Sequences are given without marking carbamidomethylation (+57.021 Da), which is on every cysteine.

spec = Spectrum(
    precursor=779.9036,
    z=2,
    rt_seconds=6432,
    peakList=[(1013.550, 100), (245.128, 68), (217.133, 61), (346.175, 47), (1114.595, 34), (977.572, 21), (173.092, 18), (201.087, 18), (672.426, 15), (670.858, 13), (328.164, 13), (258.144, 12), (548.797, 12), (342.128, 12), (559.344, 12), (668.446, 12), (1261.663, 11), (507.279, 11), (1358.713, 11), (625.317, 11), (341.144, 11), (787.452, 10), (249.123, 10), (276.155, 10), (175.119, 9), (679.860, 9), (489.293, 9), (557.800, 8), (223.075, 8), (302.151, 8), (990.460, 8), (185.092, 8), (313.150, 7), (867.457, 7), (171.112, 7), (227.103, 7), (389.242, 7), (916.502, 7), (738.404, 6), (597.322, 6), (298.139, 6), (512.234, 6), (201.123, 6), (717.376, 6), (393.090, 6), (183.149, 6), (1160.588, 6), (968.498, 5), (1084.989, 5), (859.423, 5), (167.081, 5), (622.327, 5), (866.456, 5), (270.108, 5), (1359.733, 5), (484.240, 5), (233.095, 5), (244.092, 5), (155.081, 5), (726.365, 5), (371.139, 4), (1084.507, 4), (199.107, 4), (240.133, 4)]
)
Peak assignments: y2 276.155; y3 389.242; y5 559.344; y6 672.426; y7 787.452; y8 916.502; y9 1013.550; y9²⁺ 507.279; y10 1114.595; y10²⁺ 557.800; y11 1261.663; y12 1358.713; y12²⁺ 679.860; b2 201.087; b3 298.139; y2-H2O 258.144; y10-H2O²⁺ 548.797; y11-H2O²⁺ 622.327; y12-H2O²⁺ 670.858; a2 173.092; internal LG 171.112; internal TP 199.107; internal PF-CO 217.133; internal EP 227.103; internal PF 245.128; internal FT 249.123; internal PFT-H2O 328.164; internal PED 342.128; internal PFT 346.175; internal PEDLG 512.234; internal PEDLGL 625.317
Best candidate: AEPFTPEDLGLIEK 99%
Modified residues: none; Error: +0.0 ppm; Matched intensity: 72%; Backbone bonds with an ion: 10 of 13; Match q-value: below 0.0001; Protein: Threonine--tRNA ligase (thrS, Q5LTX8); Residues: 112-125; Residues the ladder does not order: A1-E2, G10-L11, E13-K14

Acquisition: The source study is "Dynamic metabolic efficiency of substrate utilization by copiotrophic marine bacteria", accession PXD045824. Organisms in this study: Alteromonas macleodii and Ruegeria pomeroyi DSS-3. Experimental condition: strain: DSS-3; material: cells; medium: acetate. Protease: trypsin. Recorded on Orbitrap Fusion.